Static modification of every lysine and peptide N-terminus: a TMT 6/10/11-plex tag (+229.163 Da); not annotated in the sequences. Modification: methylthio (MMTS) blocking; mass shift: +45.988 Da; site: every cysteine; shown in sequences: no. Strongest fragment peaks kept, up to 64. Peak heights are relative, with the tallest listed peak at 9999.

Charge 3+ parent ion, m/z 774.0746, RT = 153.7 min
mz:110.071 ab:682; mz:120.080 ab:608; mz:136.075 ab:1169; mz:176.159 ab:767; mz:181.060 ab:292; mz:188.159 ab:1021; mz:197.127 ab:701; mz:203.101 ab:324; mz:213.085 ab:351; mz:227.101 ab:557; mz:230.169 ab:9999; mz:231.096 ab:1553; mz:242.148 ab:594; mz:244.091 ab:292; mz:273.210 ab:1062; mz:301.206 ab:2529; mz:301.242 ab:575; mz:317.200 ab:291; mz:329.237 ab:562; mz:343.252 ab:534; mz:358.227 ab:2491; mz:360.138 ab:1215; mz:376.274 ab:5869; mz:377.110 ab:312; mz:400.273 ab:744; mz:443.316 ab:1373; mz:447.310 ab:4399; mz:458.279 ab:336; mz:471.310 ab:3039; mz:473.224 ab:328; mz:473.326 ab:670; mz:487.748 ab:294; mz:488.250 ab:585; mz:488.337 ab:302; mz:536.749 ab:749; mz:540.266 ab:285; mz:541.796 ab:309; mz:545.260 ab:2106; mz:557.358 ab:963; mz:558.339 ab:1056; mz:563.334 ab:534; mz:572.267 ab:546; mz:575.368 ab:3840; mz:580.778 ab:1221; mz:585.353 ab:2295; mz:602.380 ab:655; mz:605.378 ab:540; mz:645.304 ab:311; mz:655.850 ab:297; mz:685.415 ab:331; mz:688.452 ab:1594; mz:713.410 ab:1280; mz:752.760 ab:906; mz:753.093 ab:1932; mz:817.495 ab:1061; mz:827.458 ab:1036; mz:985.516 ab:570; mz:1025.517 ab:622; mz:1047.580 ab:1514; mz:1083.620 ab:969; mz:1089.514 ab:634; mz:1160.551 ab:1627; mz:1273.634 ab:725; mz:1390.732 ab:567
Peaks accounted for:
376.274 → y1
447.310 → y2
575.368 → y3
688.452 → y4
817.495 → y5
1047.580 → y7
301.206 → b1
358.227 → b2
471.310 → b3
585.353 → b4
713.410 → b5
827.458 → b6
1089.514 → b8
1160.551 → b9
1273.634 → b10
557.358 → y3-H2O
558.339 → y3-NH3
1025.517 → b8-CH4SO
273.210 → a1
443.316 → a3
685.415 → a5
203.101 → internal TE-CO
213.085 → internal TE-H2O
231.096 → internal TE
242.148 → internal LQ
360.138 → internal TEE
377.110 → internal NM(ox)D
473.224 → internal ITEE
230.169 → cleaved tag
Likeliest peptide: AGLNQNM(ox)DAITEELQAK (confidence 0.99)
Modified residues: oxidation on M7
Elemental formula: C92[13C]8H168N24[15N]2O34S
Mass error: -5.4 ppm
Bond coverage: 14 of 16
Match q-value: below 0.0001
Residues whose order the peaks leave open: M7-D8, T11-E12

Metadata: The study covers Mus musculus and Rattus norvegicus. Digested with trypsin. Run on Q Exactive HF.